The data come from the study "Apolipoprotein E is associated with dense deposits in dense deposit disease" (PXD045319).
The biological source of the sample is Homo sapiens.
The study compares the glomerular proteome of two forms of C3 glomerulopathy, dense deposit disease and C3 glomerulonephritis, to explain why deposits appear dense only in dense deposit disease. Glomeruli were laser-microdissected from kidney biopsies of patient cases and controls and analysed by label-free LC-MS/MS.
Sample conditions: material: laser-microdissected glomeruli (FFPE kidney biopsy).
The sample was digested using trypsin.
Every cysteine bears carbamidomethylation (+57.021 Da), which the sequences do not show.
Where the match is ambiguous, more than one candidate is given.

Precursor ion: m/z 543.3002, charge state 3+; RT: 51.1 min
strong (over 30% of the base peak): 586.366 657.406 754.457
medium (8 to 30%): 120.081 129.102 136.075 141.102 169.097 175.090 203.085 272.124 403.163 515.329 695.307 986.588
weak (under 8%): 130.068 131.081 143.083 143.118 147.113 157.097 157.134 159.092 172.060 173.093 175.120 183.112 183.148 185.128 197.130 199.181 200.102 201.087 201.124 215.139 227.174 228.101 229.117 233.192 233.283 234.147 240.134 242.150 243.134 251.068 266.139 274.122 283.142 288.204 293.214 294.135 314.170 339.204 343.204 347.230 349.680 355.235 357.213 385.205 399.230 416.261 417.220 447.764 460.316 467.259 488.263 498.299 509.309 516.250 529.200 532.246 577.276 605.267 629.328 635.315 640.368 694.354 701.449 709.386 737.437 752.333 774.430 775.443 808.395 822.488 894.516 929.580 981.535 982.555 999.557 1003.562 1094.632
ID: MAAEILSGTPAAVQLR
P(correct): 0.99
Alternative assignments: none found
Modified residues: none
Molecular formula: C70H122N20O22S
Calculated mass: 1626.8763 Da
Mass error: +1.5 ppm
Matched intensity: 61%
Cleavages seen: 12 of 15
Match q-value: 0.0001
Protein match: Podocin (NPHS2, Q9NP85)
Species: Homo sapiens
Peak annotations: 175.120 = y1; 288.204 = y2; 416.261 = y3; 515.329 = y4; 586.366 = y5; 657.406 = y6; 754.457 = y7; 999.557 = y10; 203.085 = b2; 274.122 = b3; 403.163 = b4; 516.250 = b5; 629.328 = b6; 399.230 = y3-NH3; 498.299 = y4-NH3; 640.368 = y6-NH3; 737.437 = y7-NH3; 894.516 = y9-H2O; 447.764 = y9-H2O(2+); 981.535 = y10-H2O; 1094.632 = y11-H2O; 175.090 = a2; 141.102 = PA-CO internal; 143.083 = AA internal; 169.097 = PA internal; 173.093 = AE-CO internal; 183.112 = LS-H2O internal; 199.181 = IL-CO internal; 201.087 = AE internal; 201.124 = LS internal; 215.139 = EI-CO internal; 227.174 = IL internal; 240.134 = PAA internal; 242.150 = QL internal; 243.134 = EI internal; 314.170 = AEI internal; 339.204 = PAAV internal; 467.259 = PAAVQ internal
Probable co-eluting peptide: VGDIIQIISK/2 at m/z 543.33, with 147.113 = y1; 157.097 = b2; 234.147 = y2; 272.124 = b3; 347.230 = y3; 460.316 = y4; 986.588 = y9